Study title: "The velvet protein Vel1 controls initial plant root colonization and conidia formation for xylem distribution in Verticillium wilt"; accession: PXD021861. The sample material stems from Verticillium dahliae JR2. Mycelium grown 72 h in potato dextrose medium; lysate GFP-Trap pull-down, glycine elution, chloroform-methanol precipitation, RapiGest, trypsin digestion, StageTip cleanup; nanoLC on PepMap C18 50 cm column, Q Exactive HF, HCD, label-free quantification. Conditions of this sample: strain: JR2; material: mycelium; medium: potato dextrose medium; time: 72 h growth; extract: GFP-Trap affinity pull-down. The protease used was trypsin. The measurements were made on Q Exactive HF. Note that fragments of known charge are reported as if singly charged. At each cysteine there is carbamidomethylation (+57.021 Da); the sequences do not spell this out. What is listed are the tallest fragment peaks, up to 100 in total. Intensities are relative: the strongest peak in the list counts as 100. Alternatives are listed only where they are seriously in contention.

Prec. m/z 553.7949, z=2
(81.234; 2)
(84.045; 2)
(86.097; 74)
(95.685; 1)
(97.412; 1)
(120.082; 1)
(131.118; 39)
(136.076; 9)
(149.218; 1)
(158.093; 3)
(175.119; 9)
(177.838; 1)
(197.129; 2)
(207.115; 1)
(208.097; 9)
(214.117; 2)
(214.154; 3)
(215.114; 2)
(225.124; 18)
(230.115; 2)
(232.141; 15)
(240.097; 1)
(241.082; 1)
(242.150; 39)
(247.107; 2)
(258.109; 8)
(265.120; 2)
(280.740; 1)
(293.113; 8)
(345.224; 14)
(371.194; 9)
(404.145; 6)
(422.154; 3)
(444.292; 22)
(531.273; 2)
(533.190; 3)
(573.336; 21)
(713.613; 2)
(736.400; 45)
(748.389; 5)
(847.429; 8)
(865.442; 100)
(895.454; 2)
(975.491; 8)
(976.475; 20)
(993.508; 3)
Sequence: LQEYEVIGR (almost certain, 99%)
PTMs: none; Theoretical neutral mass: 1105.5768 Da; Intensity explained: 85%
Assigned peaks: 865.442 [y7]; 86.097 [imm(L/I)]; 736.400 [y6]; 242.150 [b2]; 444.292 [y4]; 573.336 [y5]; 976.475 [y8-NH3]; 225.124 [b2-NH3]; 232.141 [y2]; 345.224 [y3]; 136.076 [imm(Y)]; 371.194 [b3]; 175.119 [y1]; 293.113 [int. EY]; 975.491 [y8-H2O]; 258.109 [int. QE]; 847.429 [y7-H2O]; 404.145 [int. EYE-H2O]; 422.154 [int. EYE]; 214.154 [a2]; 993.508 [y8]; 158.093 [y1-NH3]; 84.045 [imm(E-H2O)]; 215.114 [y2-NH3]; 265.120 [int. EY-CO]; 230.115 [int. QE-CO]; 240.097 [int. QE-H2O]